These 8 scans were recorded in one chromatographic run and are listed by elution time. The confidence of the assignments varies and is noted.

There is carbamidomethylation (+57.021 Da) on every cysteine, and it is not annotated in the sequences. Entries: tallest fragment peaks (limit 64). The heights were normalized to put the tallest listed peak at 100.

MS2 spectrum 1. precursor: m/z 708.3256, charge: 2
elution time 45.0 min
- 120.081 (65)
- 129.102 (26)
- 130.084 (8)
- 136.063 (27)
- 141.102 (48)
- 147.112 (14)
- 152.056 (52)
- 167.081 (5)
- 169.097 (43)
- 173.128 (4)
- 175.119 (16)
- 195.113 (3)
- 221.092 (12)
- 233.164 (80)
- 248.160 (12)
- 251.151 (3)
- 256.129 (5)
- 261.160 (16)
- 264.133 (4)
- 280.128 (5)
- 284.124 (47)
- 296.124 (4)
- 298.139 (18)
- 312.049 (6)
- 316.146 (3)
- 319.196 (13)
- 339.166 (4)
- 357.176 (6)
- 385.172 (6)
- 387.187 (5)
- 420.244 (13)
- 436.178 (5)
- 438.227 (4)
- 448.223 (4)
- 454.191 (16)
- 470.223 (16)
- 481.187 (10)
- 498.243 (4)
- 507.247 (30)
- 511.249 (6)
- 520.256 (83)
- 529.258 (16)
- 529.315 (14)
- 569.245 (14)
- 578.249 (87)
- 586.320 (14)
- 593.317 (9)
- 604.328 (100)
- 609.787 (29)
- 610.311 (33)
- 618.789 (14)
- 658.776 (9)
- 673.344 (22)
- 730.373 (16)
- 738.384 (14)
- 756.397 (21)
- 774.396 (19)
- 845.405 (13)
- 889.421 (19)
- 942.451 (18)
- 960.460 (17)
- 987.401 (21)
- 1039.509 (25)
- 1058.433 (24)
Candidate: LFPADTS[Phospho]PSTATK
Probability: 95%
Other contenders: -
Formula: C59H95N14O24P | Mass error: -1.0 ppm | Neutral mass: 1414.637 Da
Identified fragments:
- 120.081 (65) [F immonium]
- 129.102 (26) [y1-H2O]
- 130.084 (8) [y1-NH3]
- 136.063 (27) [none]
- 141.102 (48) [int. PA-CO]
- 147.112 (14) [y1]
- 152.056 (52) [none]
- 167.081 (5) [none]
- 169.097 (43) [int. PA]
- 173.128 (4) [none]
- 175.119 (16) [none]
- 195.113 (3) [none]
- 221.092 (12) [none]
- 233.164 (80) [a2]
- 248.160 (12) [y2]
- 251.151 (3) [none]
- 256.129 (5) [none]
- 261.160 (16) [b2]
- 264.133 (4) [none]
- 280.128 (5) [none]
- 284.124 (47) [int. PAD]
- 296.124 (4) [none]
- 298.139 (18) [none]
- 312.049 (6) [none]
- 316.146 (3) [none]
- 319.196 (13) [y3]
- 339.166 (4) [none]
- 357.176 (6) [int. PSTA]
- 385.172 (6) [int. PADT]
- 387.187 (5) [none]
- 420.244 (13) [y4]
- 436.178 (5) [none]
- 438.227 (4) [none]
- 448.223 (4) [none]
- 454.191 (16) [none]
- 470.223 (16) [none]
- 481.187 (10) [none]
- 498.243 (4) [none]
- 507.247 (30) [none]
- 511.249 (6) [none]
- 520.256 (83) [none]
- 529.258 (16) [y11-H3PO4++]
- 529.315 (14) [none]
- 569.245 (14) [y11-H2O++]
- 578.249 (87) [y11++]
- 586.320 (14) [y6-H2O]
- 593.317 (9) [none]
- 604.328 (100) [y6]
- 609.787 (29) [none]
- 610.311 (33) [none]
- 618.789 (14) [none]
- 658.776 (9) [none]
- 673.344 (22) [y7-H3PO4]
- 730.373 (16) [none]
- 738.384 (14) [none]
- 756.397 (21) [none]
- 774.396 (19) [y8-H3PO4]
- 845.405 (13) [none]
- 889.421 (19) [y9-H3PO4]
- 942.451 (18) [none]
- 960.460 (17) [y10-H3PO4]
- 987.401 (21) [y9]
- 1039.509 (25) [none]
- 1058.433 (24) [y10]

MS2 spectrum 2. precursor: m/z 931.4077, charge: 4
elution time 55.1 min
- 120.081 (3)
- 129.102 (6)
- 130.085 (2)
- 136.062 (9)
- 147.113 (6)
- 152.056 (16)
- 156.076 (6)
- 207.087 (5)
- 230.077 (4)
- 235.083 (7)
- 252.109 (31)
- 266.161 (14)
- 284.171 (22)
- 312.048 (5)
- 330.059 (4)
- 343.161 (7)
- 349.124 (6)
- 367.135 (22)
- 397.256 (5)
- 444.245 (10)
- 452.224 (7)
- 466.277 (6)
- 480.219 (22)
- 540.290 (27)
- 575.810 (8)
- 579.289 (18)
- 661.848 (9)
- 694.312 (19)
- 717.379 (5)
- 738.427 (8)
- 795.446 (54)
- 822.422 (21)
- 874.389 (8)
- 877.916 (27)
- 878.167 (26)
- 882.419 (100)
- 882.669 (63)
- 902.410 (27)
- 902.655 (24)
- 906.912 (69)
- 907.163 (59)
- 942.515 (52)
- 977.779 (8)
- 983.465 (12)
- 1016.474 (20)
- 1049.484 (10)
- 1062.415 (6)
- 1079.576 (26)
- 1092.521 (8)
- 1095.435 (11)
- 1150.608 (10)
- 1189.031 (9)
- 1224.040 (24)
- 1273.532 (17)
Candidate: HNDIVDSDS[Phospho]DAEDRGTLS[Phospho]AELTAAHFGGGGGLLHK
Probability: 25%
Other contenders: HNDIVDS[Phospho]DSDAEDRGTLS[Phospho]AELTAAHFGGGGGLLHK (20%); HNDIVDS[Phospho]DS[Phospho]DAEDRGTLSAELTAAHFGGGGGLLHK (15%); HNDIVDSDS[Phospho]DAEDRGT[Phospho]LSAELTAAHFGGGGGLLHK (10%)
Neutral mass: 3721.602 Da
Identified fragments under the best match:
- 120.081 (3) [F immonium]
- 129.102 (6) [y1-H2O]
- 130.085 (2) [y1-NH3]
- 136.062 (9) [none]
- 147.113 (6) [y1]
- 152.056 (16) [none]
- 156.076 (6) [none]
- 207.087 (5) [none]
- 230.077 (4) [int. ND]
- 235.083 (7) [b2-NH3]
- 252.109 (31) [b2]
- 266.161 (14) [y2-H2O]
- 284.171 (22) [y2]
- 312.048 (5) [none]
- 330.059 (4) [none]
- 343.161 (7) [int. NDI]
- 349.124 (6) [b3-H2O]
- 367.135 (22) [b3]
- 397.256 (5) [y3]
- 444.245 (10) [none]
- 452.224 (7) [a4]
- 466.277 (6) [none]
- 480.219 (22) [b4]
- 540.290 (27) [y11++]
- 575.810 (8) [y12++]
- 579.289 (18) [b5]
- 661.848 (9) [y14++]
- 694.312 (19) [b6]
- 717.379 (5) [none]
- 738.427 (8) [y8]
- 795.446 (54) [y9]
- 822.422 (21) [none]
- 874.389 (8) [none]
- 877.916 (27) [none]
- 878.167 (26) [none]
- 882.419 (100) [none]
- 882.669 (63) [none]
- 902.410 (27) [none]
- 902.655 (24) [none]
- 906.912 (69) [prec-H3PO4++++]
- 907.163 (59) [prec-H3PO4++++ isotope]
- 942.515 (52) [y10]
- 977.779 (8) [none]
- 983.465 (12) [none]
- 1016.474 (20) [none]
- 1049.484 (10) [none]
- 1062.415 (6) [none]
- 1079.576 (26) [y11]
- 1092.521 (8) [none]
- 1095.435 (11) [b20-H3PO4++]
- 1150.608 (10) [y12]
- 1189.031 (9) [none]
- 1224.040 (24) [none]
- 1273.532 (17) [b24-H3PO4++]

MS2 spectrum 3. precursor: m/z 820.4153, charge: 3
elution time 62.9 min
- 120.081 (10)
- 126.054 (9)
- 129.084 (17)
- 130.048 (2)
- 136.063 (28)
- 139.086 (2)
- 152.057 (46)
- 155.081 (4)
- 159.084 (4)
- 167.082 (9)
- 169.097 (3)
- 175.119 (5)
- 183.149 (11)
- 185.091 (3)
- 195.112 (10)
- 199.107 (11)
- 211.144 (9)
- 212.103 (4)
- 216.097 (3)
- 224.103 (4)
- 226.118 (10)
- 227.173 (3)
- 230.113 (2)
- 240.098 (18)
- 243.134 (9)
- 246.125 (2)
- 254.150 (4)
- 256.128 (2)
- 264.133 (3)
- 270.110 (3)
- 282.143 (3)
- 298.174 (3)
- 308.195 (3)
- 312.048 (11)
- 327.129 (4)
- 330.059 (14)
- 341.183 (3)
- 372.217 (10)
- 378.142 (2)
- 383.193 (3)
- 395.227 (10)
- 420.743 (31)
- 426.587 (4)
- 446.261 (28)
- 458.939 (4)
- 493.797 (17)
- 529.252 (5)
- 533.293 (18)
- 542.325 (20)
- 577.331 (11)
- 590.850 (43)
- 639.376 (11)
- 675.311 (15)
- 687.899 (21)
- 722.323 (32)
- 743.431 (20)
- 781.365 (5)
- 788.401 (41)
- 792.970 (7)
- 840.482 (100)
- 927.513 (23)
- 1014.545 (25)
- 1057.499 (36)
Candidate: TPS[Phospho]PLVLEGTIEQSSPPLSPTTK
Probability: 80%
Other contenders: T[Phospho]PSPLVLEGTIEQSSPPLSPTTK (5%)
Neutral mass: 2458.224 Da
Identified fragments under the best match:
- 120.081 (10) [none]
- 126.054 (9) [none]
- 129.084 (17) [none]
- 130.048 (2) [none]
- 136.063 (28) [none]
- 139.086 (2) [none]
- 152.057 (46) [none]
- 155.081 (4) [none]
- 159.084 (4) [none]
- 167.082 (9) [int. SP-H2O]
- 169.097 (3) [none]
- 175.119 (5) [none]
- 183.149 (11) [int. PL-CO]
- 185.091 (3) [int. SP]
- 195.112 (10) [int. PP]
- 199.107 (11) [b2]
- 211.144 (9) [int. PL]
- 212.103 (4) [none]
- 216.097 (3) [int. QS]
- 224.103 (4) [none]
- 226.118 (10) [none]
- 227.173 (3) [none]
- 230.113 (2) [none]
- 240.098 (18) [none]
- 243.134 (9) [int. LE]
- 246.125 (2) [none]
- 254.150 (4) [none]
- 256.128 (2) [none]
- 264.133 (3) [int. SPP-H2O]
- 270.110 (3) [none]
- 282.143 (3) [int. SPP]
- 298.174 (3) [int. PLS]
- 308.195 (3) [int. PPL]
- 312.048 (11) [none]
- 327.129 (4) [none]
- 330.059 (14) [none]
- 341.183 (3) [none]
- 372.217 (10) [y7++]
- 378.142 (2) [int. S[Phospho]PL]
- 383.193 (3) [none]
- 395.227 (10) [int. SPPL]
- 420.743 (31) [y8++]
- 426.587 (4) [none]
- 446.261 (28) [y4]
- 458.939 (4) [none]
- 493.797 (17) [none]
- 529.252 (5) [none]
- 533.293 (18) [y5]
- 542.325 (20) [none]
- 577.331 (11) [b6-H3PO4]
- 590.850 (43) [none]
- 639.376 (11) [none]
- 675.311 (15) [b6]
- 687.899 (21) [none]
- 722.323 (32) [none]
- 743.431 (20) [y7]
- 781.365 (5) [none]
- 788.401 (41) [b7]
- 792.970 (7) [none]
- 840.482 (100) [y8]
- 927.513 (23) [y9]
- 1014.545 (25) [y10]
- 1057.499 (36) [b10-H2O]

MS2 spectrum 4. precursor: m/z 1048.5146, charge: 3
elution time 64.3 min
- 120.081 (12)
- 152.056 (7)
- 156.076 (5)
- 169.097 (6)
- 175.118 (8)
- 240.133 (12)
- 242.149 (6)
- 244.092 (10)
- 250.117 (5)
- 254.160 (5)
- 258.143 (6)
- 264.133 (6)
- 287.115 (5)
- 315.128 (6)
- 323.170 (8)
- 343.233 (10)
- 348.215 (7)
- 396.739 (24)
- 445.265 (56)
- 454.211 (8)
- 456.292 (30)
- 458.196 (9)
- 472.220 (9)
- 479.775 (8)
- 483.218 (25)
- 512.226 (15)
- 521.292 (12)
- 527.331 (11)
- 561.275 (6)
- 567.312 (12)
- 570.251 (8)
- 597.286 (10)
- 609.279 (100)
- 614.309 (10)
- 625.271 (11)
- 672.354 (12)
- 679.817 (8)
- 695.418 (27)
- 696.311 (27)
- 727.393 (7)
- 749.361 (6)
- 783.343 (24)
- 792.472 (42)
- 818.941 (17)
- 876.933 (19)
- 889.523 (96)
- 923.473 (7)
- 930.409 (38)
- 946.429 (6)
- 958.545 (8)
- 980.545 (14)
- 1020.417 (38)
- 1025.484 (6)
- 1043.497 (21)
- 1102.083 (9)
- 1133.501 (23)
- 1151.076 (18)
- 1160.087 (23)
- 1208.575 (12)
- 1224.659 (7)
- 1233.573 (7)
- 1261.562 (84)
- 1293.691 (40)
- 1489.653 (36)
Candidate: LSGINEIPRPFS[Phospho]PPVTSNTS[Phospho]PPPAAPLAR
Probability: 80%
Other contenders: LSGINEIPRPFS[Phospho]PPVTS[Phospho]NTSPPPAAPLAR (5%)
Neutral mass: 3142.522 Da
Identified fragments under the best match:
- 120.081 (12) [F immonium]
- 152.056 (7) [none]
- 156.076 (5) [none]
- 169.097 (6) [int. PA]
- 175.118 (8) [y1]
- 240.133 (12) [b3-H2O]
- 242.149 (6) [none]
- 244.092 (10) [int. NE]
- 250.117 (5) [none]
- 254.160 (5) [int. PR]
- 258.143 (6) [b3]
- 264.133 (6) [none]
- 287.115 (5) [none]
- 315.128 (6) [none]
- 323.170 (8) [none]
- 343.233 (10) [none]
- 348.215 (7) [y7++]
- 396.739 (24) [y8++]
- 445.265 (56) [y9++]
- 454.211 (8) [none]
- 456.292 (30) [y4]
- 458.196 (9) [none]
- 472.220 (9) [none]
- 479.775 (8) [y10-H3PO4++]
- 483.218 (25) [none]
- 512.226 (15) [none]
- 521.292 (12) [none]
- 527.331 (11) [y5]
- 561.275 (6) [none]
- 567.312 (12) [none]
- 570.251 (8) [none]
- 597.286 (10) [b6-NH3]
- 609.279 (100) [none]
- 614.309 (10) [b6]
- 625.271 (11) [none]
- 672.354 (12) [none]
- 679.817 (8) [y13++]
- 695.418 (27) [y7]
- 696.311 (27) [none]
- 727.393 (7) [b7]
- 749.361 (6) [none]
- 783.343 (24) [none]
- 792.472 (42) [y8]
- 818.941 (17) [none]
- 876.933 (19) [y17++]
- 889.523 (96) [y9]
- 923.473 (7) [none]
- 930.409 (38) [none]
- 946.429 (6) [none]
- 958.545 (8) [y10-H3PO4]
- 980.545 (14) [b9]
- 1020.417 (38) [none]
- 1025.484 (6) [none]
- 1043.497 (21) [none]
- 1102.083 (9) [none]
- 1133.501 (23) [none]
- 1151.076 (18) [none]
- 1160.087 (23) [y22-H3PO4++]
- 1208.575 (12) [none]
- 1224.659 (7) [b11]
- 1233.573 (7) [none]
- 1261.562 (84) [none]
- 1293.691 (40) [b12-H3PO4]
- 1489.653 (36) [none]

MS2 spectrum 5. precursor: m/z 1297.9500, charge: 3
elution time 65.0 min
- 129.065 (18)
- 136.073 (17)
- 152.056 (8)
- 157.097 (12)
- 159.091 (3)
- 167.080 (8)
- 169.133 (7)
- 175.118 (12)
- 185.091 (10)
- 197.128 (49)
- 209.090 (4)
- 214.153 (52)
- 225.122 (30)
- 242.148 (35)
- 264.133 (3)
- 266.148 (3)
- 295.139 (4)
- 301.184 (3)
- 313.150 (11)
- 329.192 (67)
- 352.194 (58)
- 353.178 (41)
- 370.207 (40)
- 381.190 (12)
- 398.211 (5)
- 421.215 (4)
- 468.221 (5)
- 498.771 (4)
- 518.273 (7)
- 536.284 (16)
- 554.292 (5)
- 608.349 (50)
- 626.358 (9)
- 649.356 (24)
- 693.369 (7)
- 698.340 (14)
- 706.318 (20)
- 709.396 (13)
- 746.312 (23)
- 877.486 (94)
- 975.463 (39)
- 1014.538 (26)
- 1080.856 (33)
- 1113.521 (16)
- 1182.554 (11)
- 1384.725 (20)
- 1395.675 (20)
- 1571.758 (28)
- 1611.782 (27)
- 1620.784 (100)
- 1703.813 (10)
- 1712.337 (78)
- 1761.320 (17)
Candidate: QIQPSPPWSYDQSYQYLGSIASPSVHPATPIS[Phospho]PGR
Probability: 90%
Other contenders: -
Formula: C173H256N45O56P | Mass error: -0.6 ppm | Neutral mass: 3890.828 Da
Identified fragments:
- 129.065 (18) [none]
- 136.073 (17) [none]
- 152.056 (8) [none]
- 157.097 (12) [int. PS-CO]
- 159.091 (3) [W immonium]
- 167.080 (8) [int. PS-H2O]
- 169.133 (7) [none]
- 175.118 (12) [y1]
- 185.091 (10) [int. PS]
- 197.128 (49) [none]
- 209.090 (4) [none]
- 214.153 (52) [a2]
- 225.122 (30) [b2-NH3]
- 242.148 (35) [b2]
- 264.133 (3) [none]
- 266.148 (3) [none]
- 295.139 (4) [int. QPS-H2O]
- 301.184 (3) [none]
- 313.150 (11) [int. QPS]
- 329.192 (67) [y3]
- 352.194 (58) [b3-H2O]
- 353.178 (41) [b3-NH3]
- 370.207 (40) [b3]
- 381.190 (12) [int. PPW]
- 398.211 (5) [y4-H3PO4]
- 421.215 (4) [int. PSVH]
- 468.221 (5) [int. SPPW]
- 498.771 (4) [none]
- 518.273 (7) [int. PSVHP]
- 536.284 (16) [b5-H2O]
- 554.292 (5) [b5]
- 608.349 (50) [y6-H3PO4]
- 626.358 (9) [none]
- 649.356 (24) [y13-H3PO4++]
- 693.369 (7) [none]
- 698.340 (14) [y13++]
- 706.318 (20) [y6]
- 709.396 (13) [y7-H3PO4]
- 746.312 (23) [int. PPWSYD]
- 877.486 (94) [y9-H3PO4]
- 975.463 (39) [y9]
- 1014.538 (26) [y10-H3PO4]
- 1080.856 (33) [none]
- 1113.521 (16) [none]
- 1182.554 (11) [none]
- 1384.725 (20) [y14-H3PO4]
- 1395.675 (20) [y13]
- 1571.758 (28) [none]
- 1611.782 (27) [none]
- 1620.784 (100) [y30-H3PO4++]
- 1703.813 (10) [none]
- 1712.337 (78) [none]
- 1761.320 (17) [none]

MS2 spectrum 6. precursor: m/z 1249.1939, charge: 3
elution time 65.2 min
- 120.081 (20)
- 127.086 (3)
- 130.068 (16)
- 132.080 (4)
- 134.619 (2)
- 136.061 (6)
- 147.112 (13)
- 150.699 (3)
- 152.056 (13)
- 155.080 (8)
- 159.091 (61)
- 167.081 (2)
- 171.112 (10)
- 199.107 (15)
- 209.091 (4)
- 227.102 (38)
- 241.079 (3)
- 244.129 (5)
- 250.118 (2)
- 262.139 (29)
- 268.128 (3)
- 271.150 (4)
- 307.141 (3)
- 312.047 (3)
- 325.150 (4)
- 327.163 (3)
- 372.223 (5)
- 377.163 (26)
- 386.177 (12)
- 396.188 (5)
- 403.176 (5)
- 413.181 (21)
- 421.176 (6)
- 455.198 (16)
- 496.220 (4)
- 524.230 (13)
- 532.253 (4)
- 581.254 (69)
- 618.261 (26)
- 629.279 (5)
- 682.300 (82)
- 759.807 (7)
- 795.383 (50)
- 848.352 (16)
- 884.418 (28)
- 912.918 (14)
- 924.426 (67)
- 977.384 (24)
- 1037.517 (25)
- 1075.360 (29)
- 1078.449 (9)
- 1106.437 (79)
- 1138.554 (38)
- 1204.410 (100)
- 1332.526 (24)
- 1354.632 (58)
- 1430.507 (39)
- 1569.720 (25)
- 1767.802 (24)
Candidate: RNDS[Phospho]YTEEEPEWFSAGPTSQSETIELTGFDDK
Probability: 95%
Other contenders: -
Formula: C158H230N39O65P | Mass error: -0.8 ppm | Neutral mass: 3744.560 Da
Identified fragments:
- 120.081 (20) [F immonium]
- 127.086 (3) [int. GP-CO]
- 130.068 (16) [none]
- 132.080 (4) [none]
- 134.619 (2) [none]
- 136.061 (6) [none]
- 147.112 (13) [y1]
- 150.699 (3) [none]
- 152.056 (13) [none]
- 155.080 (8) [int. GP]
- 159.091 (61) [W immonium]
- 167.081 (2) [none]
- 171.112 (10) [int. PT-CO]
- 199.107 (15) [int. PT]
- 209.091 (4) [int. EP-H2O]
- 227.102 (38) [int. EP]
- 241.079 (3) [none]
- 244.129 (5) [y2-H2O]
- 250.118 (2) [none]
- 262.139 (29) [y2]
- 268.128 (3) [none]
- 271.150 (4) [b2]
- 307.141 (3) [none]
- 312.047 (3) [none]
- 325.150 (4) [none]
- 327.163 (3) [int. AGPT]
- 372.223 (5) [none]
- 377.163 (26) [y3]
- 386.177 (12) [b3]
- 396.188 (5) [none]
- 403.176 (5) [none]
- 413.181 (21) [int. PEW]
- 421.176 (6) [none]
- 455.198 (16) [b4-H3PO4]
- 496.220 (4) [none]
- 524.230 (13) [y4]
- 532.253 (4) [none]
- 581.254 (69) [y5]
- 618.261 (26) [b5-H3PO4]
- 629.279 (5) [none]
- 682.300 (82) [y6]
- 759.807 (7) [b12-H3PO4++]
- 795.383 (50) [y7]
- 848.352 (16) [b7-H3PO4]
- 884.418 (28) [y16++]
- 912.918 (14) [y17++]
- 924.426 (67) [y8]
- 977.384 (24) [b8-H3PO4]
- 1037.517 (25) [y9]
- 1075.360 (29) [b8]
- 1078.449 (9) [none]
- 1106.437 (79) [b9-H3PO4]
- 1138.554 (38) [y10]
- 1204.410 (100) [b9]
- 1332.526 (24) [b11-H3PO4]
- 1354.632 (58) [y12]
- 1430.507 (39) [b11]
- 1569.720 (25) [y14]
- 1767.802 (24) [none]

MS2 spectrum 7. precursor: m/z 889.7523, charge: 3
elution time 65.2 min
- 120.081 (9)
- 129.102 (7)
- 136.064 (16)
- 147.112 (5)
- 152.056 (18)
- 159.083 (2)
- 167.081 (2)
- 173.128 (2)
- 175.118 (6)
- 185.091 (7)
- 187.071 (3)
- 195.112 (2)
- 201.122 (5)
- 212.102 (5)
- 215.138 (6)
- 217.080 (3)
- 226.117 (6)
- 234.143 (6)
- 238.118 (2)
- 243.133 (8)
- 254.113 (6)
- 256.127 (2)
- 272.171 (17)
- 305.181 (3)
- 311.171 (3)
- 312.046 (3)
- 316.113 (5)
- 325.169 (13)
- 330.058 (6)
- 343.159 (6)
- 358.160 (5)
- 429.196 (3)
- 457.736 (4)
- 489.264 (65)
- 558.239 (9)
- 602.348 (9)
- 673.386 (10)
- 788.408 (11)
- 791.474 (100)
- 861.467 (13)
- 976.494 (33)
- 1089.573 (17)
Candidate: LEDAESSNPNLQS[Phospho]LLSTDALPSASK
Probability: 55%
Other contenders: LEDAESS[Phospho]NPNLQSLLSTDALPSASK (30%); LEDAES[Phospho]SNPNLQSLLSTDALPSASK (15%)
Neutral mass: 2666.235 Da
Identified fragments under the best match:
- 120.081 (9) [none]
- 129.102 (7) [y1-H2O]
- 136.064 (16) [none]
- 147.112 (5) [y1]
- 152.056 (18) [none]
- 159.083 (2) [none]
- 167.081 (2) [int. PS-H2O]
- 173.128 (2) [int. LS-CO]
- 175.118 (6) [none]
- 185.091 (7) [int. PS]
- 187.071 (3) [int. DA]
- 195.112 (2) [none]
- 201.122 (5) [int. LS]
- 212.102 (5) [int. NP]
- 215.138 (6) [a2]
- 217.080 (3) [int. ES]
- 226.117 (6) [none]
- 234.143 (6) [y2]
- 238.118 (2) [int. PSA-H2O]
- 243.133 (8) [b2]
- 254.113 (6) [none]
- 256.127 (2) [int. PSA]
- 272.171 (17) [none]
- 305.181 (3) [y3]
- 311.171 (3) [none]
- 312.046 (3) [none]
- 316.113 (5) [int. EDA]
- 325.169 (13) [none]
- 330.058 (6) [none]
- 343.159 (6) [int. PSAS]
- 358.160 (5) [b3]
- 429.196 (3) [b4]
- 457.736 (4) [none]
- 489.264 (65) [y5]
- 558.239 (9) [b5]
- 602.348 (9) [y6]
- 673.386 (10) [y7]
- 788.408 (11) [y8]
- 791.474 (100) [none]
- 861.467 (13) [none]
- 976.494 (33) [y10]
- 1089.573 (17) [y11]

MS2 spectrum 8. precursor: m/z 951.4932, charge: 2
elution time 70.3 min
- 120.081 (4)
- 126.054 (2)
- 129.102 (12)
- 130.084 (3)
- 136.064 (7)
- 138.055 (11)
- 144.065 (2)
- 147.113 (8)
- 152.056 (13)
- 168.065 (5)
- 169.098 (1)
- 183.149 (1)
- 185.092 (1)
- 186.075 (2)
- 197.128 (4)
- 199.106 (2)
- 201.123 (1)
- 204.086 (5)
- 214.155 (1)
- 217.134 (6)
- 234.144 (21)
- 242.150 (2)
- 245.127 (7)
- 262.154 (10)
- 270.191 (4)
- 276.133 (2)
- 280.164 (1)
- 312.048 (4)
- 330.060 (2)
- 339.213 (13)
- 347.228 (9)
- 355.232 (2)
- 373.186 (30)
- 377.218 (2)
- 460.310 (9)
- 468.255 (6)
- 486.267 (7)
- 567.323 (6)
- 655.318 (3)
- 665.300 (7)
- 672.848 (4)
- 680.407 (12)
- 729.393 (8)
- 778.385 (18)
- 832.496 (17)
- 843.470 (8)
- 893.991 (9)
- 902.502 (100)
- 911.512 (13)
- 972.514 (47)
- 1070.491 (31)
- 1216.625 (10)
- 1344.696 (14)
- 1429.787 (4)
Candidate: RLS[Phospho]EVIYEPFQLLSK
Probability: 99%
Other contenders: -
Formula: C85H137N20O27P | Mass error: +1.0 ppm | Neutral mass: 1900.972 Da
Identified fragments:
- 120.081 (4) [F immonium]
- 126.054 (2) [none]
- 129.102 (12) [y1-H2O]
- 130.084 (3) [y1-NH3]
- 136.064 (7) [none]
- 138.055 (11) [none]
- 144.065 (2) [none]
- 147.113 (8) [y1]
- 152.056 (13) [none]
- 168.065 (5) [none]
- 169.098 (1) [none]
- 183.149 (1) [none]
- 185.092 (1) [none]
- 186.075 (2) [none]
- 197.128 (4) [none]
- 199.106 (2) [none]
- 201.123 (1) [int. LS]
- 204.086 (5) [none]
- 214.155 (1) [int. QL-CO]
- 217.134 (6) [int. PF-CO]
- 234.144 (21) [y2]
- 242.150 (2) [int. QL]
- 245.127 (7) [int. PF]
- 262.154 (10) [none]
- 270.191 (4) [b2]
- 276.133 (2) [int. FQ]
- 280.164 (1) [none]
- 312.048 (4) [none]
- 330.060 (2) [none]
- 339.213 (13) [b3-H3PO4]
- 347.228 (9) [y3]
- 355.232 (2) [int. QLL]
- 373.186 (30) [int. PFQ]
- 377.218 (2) [none]
- 460.310 (9) [y4]
- 468.255 (6) [b4-H3PO4]
- 486.267 (7) [int. PFQL]
- 567.323 (6) [b5-H3PO4]
- 655.318 (3) [none]
- 665.300 (7) [b5]
- 672.848 (4) [b11-H3PO4++]
- 680.407 (12) [b6-H3PO4]
- 729.393 (8) [b12-H3PO4++]
- 778.385 (18) [b6]
- 832.496 (17) [y7]
- 843.470 (8) [b7-H3PO4]
- 893.991 (9) [none]
- 902.502 (100) [prec-H3PO4++]
- 911.512 (13) [none]
- 972.514 (47) [b8-H3PO4]
- 1070.491 (31) [b8]
- 1216.625 (10) [b10-H3PO4]
- 1344.696 (14) [b11-H3PO4]
- 1429.787 (4) [none]

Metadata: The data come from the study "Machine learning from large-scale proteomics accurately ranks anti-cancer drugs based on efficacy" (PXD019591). Material from Homo sapiens was analysed. The enzyme used for digestion was trypsin. Instrument | Q Exactive Plus.